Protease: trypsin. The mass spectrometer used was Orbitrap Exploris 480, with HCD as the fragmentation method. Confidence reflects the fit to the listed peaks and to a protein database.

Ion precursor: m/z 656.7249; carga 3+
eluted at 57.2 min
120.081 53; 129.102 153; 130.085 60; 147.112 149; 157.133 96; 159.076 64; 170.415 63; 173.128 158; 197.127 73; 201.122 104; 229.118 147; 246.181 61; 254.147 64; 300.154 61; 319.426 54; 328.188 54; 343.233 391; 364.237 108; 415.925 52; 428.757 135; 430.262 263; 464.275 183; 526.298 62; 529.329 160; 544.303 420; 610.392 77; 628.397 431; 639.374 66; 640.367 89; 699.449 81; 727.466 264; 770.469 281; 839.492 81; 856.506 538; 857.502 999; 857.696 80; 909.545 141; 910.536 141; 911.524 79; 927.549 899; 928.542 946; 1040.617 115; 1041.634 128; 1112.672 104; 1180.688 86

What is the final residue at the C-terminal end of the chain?
K = lysine.

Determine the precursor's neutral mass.
Result 1967.153 Da; calc: (m/z − 1.00728) × 3.

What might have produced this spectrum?
KSLSIVVEALASLLNSPVK
P(correct): 0.99

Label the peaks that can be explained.
857.502  y8
928.542  y9
927.549  b9
856.506  b8
628.397  b6
544.303  y5
343.233  y3
770.469  y7
727.466  b7
430.262  y4
464.275  b9²⁺
529.329  b5
173.128  int SL-CO
129.102  y1-H2O
147.112  y1
229.118  int VE
910.536  y9-H2O
909.545  b9-H2O
428.757  b8²⁺
1041.634  y10
1040.617  b10
364.237  b7²⁺
1112.672  y11
201.122  int SL
640.367  y6-NH3
1180.688  b12-H2O
839.492  b8-NH3
911.524  b18²⁺
610.392  b6-H2O
197.127  int PV
639.374  y6-H2O
159.076  int AS
526.298  y5-H2O
300.154  int VEA
246.181  y2
130.085  y1-NH3

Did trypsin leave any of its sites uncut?
The sequence shows 1: after K1.

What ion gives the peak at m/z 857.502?
The ion observed at m/z 857.502 is y8. It represents the last 8 residues (SLLNSPVK), charge 1+.

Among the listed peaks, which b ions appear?
b5, b6, b7, b8, b9, b10 and b18.